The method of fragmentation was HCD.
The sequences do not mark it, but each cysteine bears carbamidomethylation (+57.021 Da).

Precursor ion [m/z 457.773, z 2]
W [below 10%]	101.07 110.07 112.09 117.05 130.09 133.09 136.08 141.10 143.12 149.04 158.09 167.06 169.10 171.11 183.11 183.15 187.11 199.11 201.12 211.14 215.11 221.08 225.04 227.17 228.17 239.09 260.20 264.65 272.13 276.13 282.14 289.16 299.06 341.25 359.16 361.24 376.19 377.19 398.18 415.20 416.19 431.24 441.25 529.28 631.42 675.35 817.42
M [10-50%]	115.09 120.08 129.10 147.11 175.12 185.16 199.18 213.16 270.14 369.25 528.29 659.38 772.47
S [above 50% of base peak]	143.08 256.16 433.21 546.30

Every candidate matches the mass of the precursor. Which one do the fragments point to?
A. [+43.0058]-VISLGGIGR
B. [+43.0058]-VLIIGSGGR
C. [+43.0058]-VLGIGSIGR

Option B, [+43.0058]-VLIIGSGGR. The b and y ion matches total 5 for A, 10 for B and 5 for C.

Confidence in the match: 0.99
Identified fragments:
175.12,y1+
289.16,y3+
376.19,y4+
433.21,y5+
546.30,y6+
659.38,y7+
772.47,y8+
143.08,b1+
256.16,b2+
369.25,b3+
158.09,y1-NH3+
215.11,y2-NH3+
272.13,y3-NH3+
359.16,y4-NH3+
415.20,y5-H2O+
416.19,y5-NH3+
528.29,y6-H2O+
529.28,y6-NH3+
264.65,y6-H2O++
115.09,a1+
228.17,a2+
341.25,a3+
143.12,int(IG-CO)
171.11,int(IG)
199.18,int(LI-CO)
227.17,int(LI)
112.09,immonium R-NH3